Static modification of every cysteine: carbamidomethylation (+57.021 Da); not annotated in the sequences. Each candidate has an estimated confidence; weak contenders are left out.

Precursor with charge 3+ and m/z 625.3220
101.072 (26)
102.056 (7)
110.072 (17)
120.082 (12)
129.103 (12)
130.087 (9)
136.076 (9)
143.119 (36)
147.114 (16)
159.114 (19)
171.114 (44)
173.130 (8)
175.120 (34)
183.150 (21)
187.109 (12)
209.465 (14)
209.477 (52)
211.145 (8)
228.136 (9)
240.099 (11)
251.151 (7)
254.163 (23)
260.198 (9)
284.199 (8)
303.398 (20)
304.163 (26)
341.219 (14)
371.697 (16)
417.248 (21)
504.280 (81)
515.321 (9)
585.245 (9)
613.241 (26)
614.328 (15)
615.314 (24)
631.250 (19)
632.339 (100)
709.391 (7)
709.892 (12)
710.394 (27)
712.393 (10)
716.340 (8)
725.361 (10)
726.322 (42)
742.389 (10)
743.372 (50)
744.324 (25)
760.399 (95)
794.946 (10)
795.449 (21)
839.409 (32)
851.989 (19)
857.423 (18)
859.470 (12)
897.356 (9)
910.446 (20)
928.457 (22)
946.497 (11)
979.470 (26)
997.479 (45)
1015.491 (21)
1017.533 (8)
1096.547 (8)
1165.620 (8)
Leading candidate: ESNYHLLASVQQSIER (almost certain, 99%)
PTMs: none
Molecular formula: C80H128N24O28
Precursor error: +6.0 ppm
Backbone bonds with an ion: 10 of 15
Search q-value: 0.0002
Protein: Glutamate dehydrogenase, mitochondrial (Gdh, P54385)
Stretches of unproven order: E1-H5
Explained peaks: 175.120 = y1; 304.163 = y2; 417.248 = y3; 504.280 = y4; 632.339 = y5; 760.399 = y6; 859.470 = y7; 946.497 = y8; 1017.533 = y9; 631.250 = b5; 857.423 = b7; 928.457 = b8; 1015.491 = b9; 614.328 = y5-H2O; 615.314 = y5-NH3; 742.389 = y6-H2O; 743.372 = y6-NH3; 371.697 = y6-H2O 2+; 613.241 = b5-H2O; 726.322 = b6-H2O; 839.409 = b7-H2O; 910.446 = b8-H2O; 997.479 = b9-H2O; 1096.547 = b10-H2O; 102.056 = a1; 159.114 = internal SV-CO; 187.109 = internal SV; 228.136 = internal VQ; 251.151 = internal HL; 101.072 = immonium Q; 110.072 = immonium H; 136.076 = immonium Y

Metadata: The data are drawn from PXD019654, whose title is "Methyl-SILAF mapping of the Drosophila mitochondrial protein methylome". The material is from Drosophila melanogaster. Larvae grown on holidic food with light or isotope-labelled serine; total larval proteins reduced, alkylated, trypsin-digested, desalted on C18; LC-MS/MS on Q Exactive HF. Peptides were produced with trypsin as the protease. Frag. method: HCD.